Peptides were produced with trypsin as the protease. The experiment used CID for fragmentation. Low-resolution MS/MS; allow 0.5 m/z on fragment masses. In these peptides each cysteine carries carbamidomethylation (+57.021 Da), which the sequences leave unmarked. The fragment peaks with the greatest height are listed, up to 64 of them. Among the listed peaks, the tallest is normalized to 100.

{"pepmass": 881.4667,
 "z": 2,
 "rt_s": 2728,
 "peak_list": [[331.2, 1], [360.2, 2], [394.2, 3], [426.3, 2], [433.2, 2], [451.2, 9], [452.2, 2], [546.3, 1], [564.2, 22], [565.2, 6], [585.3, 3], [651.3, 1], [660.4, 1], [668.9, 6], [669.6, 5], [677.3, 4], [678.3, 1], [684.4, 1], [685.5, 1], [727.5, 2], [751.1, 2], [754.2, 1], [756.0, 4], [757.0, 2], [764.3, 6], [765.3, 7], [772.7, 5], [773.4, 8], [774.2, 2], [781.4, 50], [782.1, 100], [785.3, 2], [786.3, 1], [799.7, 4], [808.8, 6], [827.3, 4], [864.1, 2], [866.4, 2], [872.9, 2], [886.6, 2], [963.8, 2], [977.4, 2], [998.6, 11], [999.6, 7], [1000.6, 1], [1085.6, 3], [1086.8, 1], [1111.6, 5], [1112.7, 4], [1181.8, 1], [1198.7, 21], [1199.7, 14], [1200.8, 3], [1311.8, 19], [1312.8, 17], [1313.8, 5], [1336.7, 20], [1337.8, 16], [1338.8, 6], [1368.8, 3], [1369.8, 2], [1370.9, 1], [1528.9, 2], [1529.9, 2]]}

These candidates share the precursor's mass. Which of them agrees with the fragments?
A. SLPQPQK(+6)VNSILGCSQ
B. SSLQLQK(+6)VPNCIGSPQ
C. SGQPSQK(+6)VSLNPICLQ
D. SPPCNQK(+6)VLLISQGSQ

Answer: A, SLPQPQK(+6)VNSILGCSQ. Matched b and y fragment ions: 22 for A, 3 for B, 2 for C and 5 for D.

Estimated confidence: 99%
Identified fragments:
394.2	y3
426.3	b4
433.2	y4-H2O
451.2	y4
452.2	y4 M+1
564.2	y5
565.2	y5 M+1
668.9	y12^2+
677.3	y6
678.3	y6 M+1
764.3	y7
781.4	y14^2+
998.6	b9
999.6	b9 M+1
1085.6	b10
1086.8	b10 M+1
1111.6	y10
1112.7	y10 M+1
1198.7	b11
1199.7	b11 M+1
1311.8	b12
1312.8	b12 M+1
1336.7	y12
1337.8	y12 M+1
1368.8	b13
1369.8	b13 M+1
1528.9	b14
1529.9	b14 M+1